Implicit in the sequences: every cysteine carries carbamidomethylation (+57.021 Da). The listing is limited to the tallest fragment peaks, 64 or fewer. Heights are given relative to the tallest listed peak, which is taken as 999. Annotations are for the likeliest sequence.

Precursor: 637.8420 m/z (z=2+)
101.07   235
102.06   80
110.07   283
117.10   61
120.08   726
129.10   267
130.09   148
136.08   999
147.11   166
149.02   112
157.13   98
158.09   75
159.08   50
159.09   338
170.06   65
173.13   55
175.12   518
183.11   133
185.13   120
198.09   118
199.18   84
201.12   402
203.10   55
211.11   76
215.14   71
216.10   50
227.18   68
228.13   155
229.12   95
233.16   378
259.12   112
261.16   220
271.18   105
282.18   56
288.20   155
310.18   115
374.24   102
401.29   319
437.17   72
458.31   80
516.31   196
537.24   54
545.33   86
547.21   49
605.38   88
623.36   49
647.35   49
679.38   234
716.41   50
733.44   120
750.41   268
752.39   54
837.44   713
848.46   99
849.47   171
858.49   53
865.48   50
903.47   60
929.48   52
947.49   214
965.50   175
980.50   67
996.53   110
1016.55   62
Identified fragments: 175.12: y1; 288.20: y2; 401.29: y3; 516.31: y4; 679.38: y5; 750.41: y6; 837.44: y7; 965.50: y8; 211.11: b2; 310.18: b3; 158.09: y1-NH3; 271.18: y2-NH3; 947.49: y8-H2O; 183.11: a2; 282.18: a3; 159.08: internal SA; 198.09: internal QS-H2O; 199.18: internal II-CO; 201.12: internal DI-CO; 216.10: internal QS; 227.18: internal II; 228.13: internal VQ; 229.12: internal DI; 437.17: internal SAYD; 101.07: imm. Q; 136.08: imm. Y
Top candidate: (pyro)-QVVQSAYDIIR (firm, 99%)
Formula: C57H91N15O18; Calculated monoisotopic mass: 1273.6667 Da; Error: +2.2 ppm; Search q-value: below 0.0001; Neutral mass: 1273.669 Da; Order not shown by the fragments: Q1-V2
Apparently also in the isolation window: GGYFDQFGIIR, 2+, precursor 636.82. Ions: 458.31: y4; 605.38: y5; 733.44: y6; 848.46: y7

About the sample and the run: Sample source (organism): Schistosoma mansoni. Conditions of this sample: material: male posterior third (back end); time: adult, 45 days after mouse infection; sex: male. Proteins were proteolysed with trypsin.